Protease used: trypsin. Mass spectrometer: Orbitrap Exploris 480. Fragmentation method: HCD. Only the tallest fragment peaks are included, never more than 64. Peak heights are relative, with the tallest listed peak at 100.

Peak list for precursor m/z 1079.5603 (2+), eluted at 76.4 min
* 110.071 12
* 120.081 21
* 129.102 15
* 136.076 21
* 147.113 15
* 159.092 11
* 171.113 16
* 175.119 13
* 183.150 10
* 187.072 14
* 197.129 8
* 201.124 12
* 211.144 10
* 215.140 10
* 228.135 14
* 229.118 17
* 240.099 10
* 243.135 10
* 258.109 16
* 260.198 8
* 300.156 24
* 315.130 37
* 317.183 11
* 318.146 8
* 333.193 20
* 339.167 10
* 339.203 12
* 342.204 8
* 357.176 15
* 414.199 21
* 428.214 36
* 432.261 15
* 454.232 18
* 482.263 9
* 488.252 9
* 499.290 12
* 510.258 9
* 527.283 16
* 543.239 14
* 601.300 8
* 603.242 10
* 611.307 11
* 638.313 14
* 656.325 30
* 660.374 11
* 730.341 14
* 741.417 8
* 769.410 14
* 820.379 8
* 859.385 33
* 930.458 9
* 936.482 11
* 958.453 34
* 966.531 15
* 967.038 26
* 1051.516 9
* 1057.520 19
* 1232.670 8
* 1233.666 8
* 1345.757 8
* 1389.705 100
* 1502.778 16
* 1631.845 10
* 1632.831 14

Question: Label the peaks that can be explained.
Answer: y1 = 147.113, y2 = 333.193, y3 = 432.261, y5 = 660.374, y7 = 936.482, y8 = 1051.516, y11 = 1389.705, y12 = 1502.778, y13 = 1631.845, b2 = 171.113, b3 = 300.156, b4 = 428.214, b5 = 527.283, b6 = 656.325, b7 = 769.410, y1-H2O = 129.102, b5-NH3 = 510.258, b6-H2O = 638.313, a5 = 499.290, a7 = 741.417, internal GEQ = 315.130, internal EQV-H2O = 339.167, internal PLQ = 339.203, internal VEL = 342.204, internal EQV = 357.176, internal GEQV = 414.199, internal PLQD = 454.232, internal PLQDF = 601.300, internal PLQDFE = 730.341, imm. F = 120.081, imm. W = 159.092

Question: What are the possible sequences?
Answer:
  LGEQVELPLQDFEEVVWK (prob. 99%)

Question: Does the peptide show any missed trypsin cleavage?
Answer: No missed cleavages.